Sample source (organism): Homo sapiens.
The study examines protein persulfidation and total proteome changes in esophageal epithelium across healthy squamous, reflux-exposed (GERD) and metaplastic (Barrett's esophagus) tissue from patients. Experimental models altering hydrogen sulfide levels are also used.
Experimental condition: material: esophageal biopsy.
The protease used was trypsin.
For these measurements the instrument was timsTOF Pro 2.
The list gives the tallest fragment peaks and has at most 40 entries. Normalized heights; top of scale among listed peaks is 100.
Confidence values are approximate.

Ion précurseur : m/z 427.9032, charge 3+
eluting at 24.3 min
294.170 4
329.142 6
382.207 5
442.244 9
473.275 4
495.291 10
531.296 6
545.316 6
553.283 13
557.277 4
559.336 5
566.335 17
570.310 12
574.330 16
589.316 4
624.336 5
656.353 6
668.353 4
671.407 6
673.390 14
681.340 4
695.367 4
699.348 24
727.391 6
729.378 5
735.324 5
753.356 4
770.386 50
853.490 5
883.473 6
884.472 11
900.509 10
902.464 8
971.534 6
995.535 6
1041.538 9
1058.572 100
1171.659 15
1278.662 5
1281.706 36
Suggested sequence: no reliable match